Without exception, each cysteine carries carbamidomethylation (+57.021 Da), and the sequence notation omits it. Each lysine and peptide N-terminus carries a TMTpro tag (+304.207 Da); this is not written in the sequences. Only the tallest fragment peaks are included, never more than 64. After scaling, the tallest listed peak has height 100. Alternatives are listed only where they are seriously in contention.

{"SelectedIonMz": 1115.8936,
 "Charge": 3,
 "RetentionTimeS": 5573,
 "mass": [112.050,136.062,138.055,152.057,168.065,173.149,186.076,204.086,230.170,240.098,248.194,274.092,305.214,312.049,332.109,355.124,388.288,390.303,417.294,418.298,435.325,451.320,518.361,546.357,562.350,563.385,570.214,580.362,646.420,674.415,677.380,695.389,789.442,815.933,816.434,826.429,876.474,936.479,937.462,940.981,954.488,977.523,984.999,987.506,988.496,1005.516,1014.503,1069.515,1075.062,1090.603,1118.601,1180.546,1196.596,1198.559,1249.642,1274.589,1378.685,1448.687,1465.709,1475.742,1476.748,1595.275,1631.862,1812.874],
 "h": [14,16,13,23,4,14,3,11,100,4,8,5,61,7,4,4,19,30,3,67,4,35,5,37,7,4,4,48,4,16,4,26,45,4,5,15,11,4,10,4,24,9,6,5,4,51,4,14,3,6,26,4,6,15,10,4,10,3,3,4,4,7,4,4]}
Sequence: LQQDSEIMESSYKEDQMDEK (prob. 99%)
Calculated monoisotopic mass: 3344.6574 Da
Error: +0.5 ppm
Explained intensity: 68%
Bonds covered: 18 of 19
Neutral mass: 3344.659 Da
Peak annotations:
418.298 → b1
305.214 → intact tag
1005.516 → b6
580.362 → y2
789.442 → b4
546.357 → b2
451.320 → y1
390.303 → a1
1118.601 → b7
695.389 → y3
954.488 → y5
674.415 → b3
826.429 → y4
1198.559 → y7
1069.515 → y6
876.474 → b5
1249.642 → b8
1378.685 → b9
937.462 → y5-NH3
977.523 → a6
562.350 → y2-H2O
1196.596 → b15++
1090.603 → a7
518.361 → a2
816.434 → y8++ 13C
987.506 → b6-H2O
936.479 → y5-H2O
646.420 → a3
940.981 → y10++
815.933 → y8++
1180.546 → y7-H2O
677.380 → y3-H2O
988.496 → b6-NH3
332.109 → internal DSE
1448.687 → b10-NH3
1465.709 → b10

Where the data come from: This sample is of Homo sapiens origin. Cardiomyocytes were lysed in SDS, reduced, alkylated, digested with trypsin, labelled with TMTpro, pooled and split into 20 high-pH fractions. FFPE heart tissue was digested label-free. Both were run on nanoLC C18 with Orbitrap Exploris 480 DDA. Peptides were produced with trypsin as the protease. Precursors were fragmented using HCD; instrument: Orbitrap Exploris 480.